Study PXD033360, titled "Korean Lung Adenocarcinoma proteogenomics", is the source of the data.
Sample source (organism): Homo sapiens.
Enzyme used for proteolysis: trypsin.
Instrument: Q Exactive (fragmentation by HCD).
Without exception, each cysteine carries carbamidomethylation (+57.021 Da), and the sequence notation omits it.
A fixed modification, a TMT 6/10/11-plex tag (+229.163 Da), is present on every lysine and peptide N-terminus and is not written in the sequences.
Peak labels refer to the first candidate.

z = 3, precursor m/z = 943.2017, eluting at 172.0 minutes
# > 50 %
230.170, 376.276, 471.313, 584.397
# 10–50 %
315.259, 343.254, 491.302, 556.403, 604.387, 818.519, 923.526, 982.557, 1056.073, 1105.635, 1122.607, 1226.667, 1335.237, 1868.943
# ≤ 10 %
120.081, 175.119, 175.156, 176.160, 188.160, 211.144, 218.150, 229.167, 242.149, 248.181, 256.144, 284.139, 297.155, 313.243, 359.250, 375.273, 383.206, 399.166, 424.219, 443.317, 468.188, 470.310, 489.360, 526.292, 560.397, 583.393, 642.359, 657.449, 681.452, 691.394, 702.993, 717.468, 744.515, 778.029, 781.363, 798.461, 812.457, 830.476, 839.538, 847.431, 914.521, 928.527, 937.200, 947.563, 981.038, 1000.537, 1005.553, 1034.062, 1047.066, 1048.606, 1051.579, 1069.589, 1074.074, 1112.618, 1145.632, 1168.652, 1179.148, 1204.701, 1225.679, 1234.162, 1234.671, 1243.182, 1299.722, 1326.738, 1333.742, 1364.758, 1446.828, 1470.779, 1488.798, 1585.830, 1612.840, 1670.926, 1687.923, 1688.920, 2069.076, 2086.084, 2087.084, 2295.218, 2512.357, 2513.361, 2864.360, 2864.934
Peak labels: 230.170 -> intact tag; 376.276 -> y1; 471.313 -> b2; 584.397 -> b3; 343.254 -> b1; 923.526 -> y15(2+); 1122.607 -> y18(2+); 315.259 -> a1; 491.302 -> y2; 982.557 -> b6; 556.403 -> a3; 604.387 -> y3; 1226.667 -> b20(2+); 818.519 -> y5; 1105.635 -> y8; 1056.073 -> b17(2+); 443.317 -> a2; 1243.182 -> y20(2+); 1179.148 -> y19(2+); 937.200 -> p-H2O(3+); 399.166 -> PWD internal; 1005.553 -> b16(2+); 1204.701 -> y9; 812.457 -> b12(2+); 1234.671 -> y20-NH3(2+); 717.468 -> y4; 947.563 -> y6; 830.476 -> y13(2+); 1446.828 -> y11; 1069.589 -> b7; 1168.652 -> b8; 691.394 -> b10(2+); 242.149 -> QL internal; 914.521 -> y15-H2O(2+); 1112.618 -> b18(2+); 1074.074 -> y17(2+); 284.139 -> PW internal; 1333.742 -> y10; 1364.758 -> b10-NH3; 1051.579 -> b7-H2O; 1048.606 -> y7; 1047.066 -> b17-H2O(2+); 1225.679 -> b9; 359.250 -> y1-NH3; 256.144 -> PW-CO internal; 681.452 -> b4; 981.038 -> y16(2+); 1234.162 -> y20-H2O(2+); 211.144 -> LP internal
Possible identities:
1. IQLPWDSVGRLEVGTETIIDK (0.99)
Error: -2.3 ppm
Intensity explained: 78%
Backbone bonds with an ion: 20 of 20
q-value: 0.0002
Protein: Hydroxymethylglutaryl-CoA synthase, mitochondrial (HMGCS2, P54868)
Protein positions: 117-137
Precursor neutral mass: 2826.583 Da